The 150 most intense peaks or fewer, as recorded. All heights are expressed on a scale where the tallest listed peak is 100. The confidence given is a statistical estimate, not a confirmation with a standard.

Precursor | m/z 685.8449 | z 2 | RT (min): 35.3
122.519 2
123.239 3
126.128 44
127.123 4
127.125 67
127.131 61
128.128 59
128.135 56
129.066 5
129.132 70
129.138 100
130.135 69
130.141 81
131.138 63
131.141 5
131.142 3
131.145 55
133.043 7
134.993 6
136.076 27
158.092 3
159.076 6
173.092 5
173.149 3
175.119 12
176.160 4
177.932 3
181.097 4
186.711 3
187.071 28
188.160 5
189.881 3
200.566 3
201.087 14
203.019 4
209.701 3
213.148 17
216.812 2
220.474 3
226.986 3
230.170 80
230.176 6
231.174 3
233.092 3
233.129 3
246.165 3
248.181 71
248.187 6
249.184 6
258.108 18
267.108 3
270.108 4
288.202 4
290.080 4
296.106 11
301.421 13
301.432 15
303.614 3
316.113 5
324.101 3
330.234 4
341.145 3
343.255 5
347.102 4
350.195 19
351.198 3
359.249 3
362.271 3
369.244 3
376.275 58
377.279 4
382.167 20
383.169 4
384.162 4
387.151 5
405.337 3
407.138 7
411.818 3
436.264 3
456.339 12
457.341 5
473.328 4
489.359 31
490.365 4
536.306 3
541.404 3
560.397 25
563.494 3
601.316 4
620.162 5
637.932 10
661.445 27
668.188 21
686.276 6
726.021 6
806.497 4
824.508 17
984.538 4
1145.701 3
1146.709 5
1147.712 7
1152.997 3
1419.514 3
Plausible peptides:
1. ADAEC(cam)YTALK(tmt) [near certain]
Formula: C56[13C]4H96N13[15N]O20S
Precursor error: +0.1 ppm
Cleavages seen: 8 of 9
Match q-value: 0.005
Organism: Mus musculus
Measured neutral mass: 1369.675 Da
Order taken from the database: A1-D2
Peak labels: tag reporter = 126.128 | tag reporter = 127.123 | tag reporter = 127.125 | tag reporter = 127.131 | tag reporter = 128.128 | tag reporter = 128.135 | tag reporter = 129.132 | tag reporter = 129.138 | tag reporter = 130.135 | tag reporter = 130.141 | tag reporter = 131.138 | tag reporter = 131.141 | tag reporter = 131.142 | tag reporter = 131.145 | immonium C(cam) = 133.043 | immonium Y = 136.076 | a2+ = 159.076 | b2+ = 187.071 | whole tag = 230.170 | whole tag isotope = 231.174 | b3+ = 258.108 | DAE internal = 316.113 | y1-NH3+ = 359.249 | y1+ = 376.275 | y1+ isotope = 377.279 | b4+ = 387.151 | y2+ = 489.359 | y2+ isotope = 490.365 | y3+ = 560.397 | y4+ = 661.445 | y5-H2O+ = 806.497 | y5+ = 824.508 | y6+ = 984.538

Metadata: The sample material stems from Mus musculus. Experimental condition: run type: fraction series; material: hippocampus; time: 12 months of age; extract: RIPA-insoluble fraction (8 M urea, 2% SDS); tmt mix: wild type and N40K transgenic; fraction: 25. The protein sample was treated with trypsin for digestion. Run on Q Exactive HF, fragmented with HCD.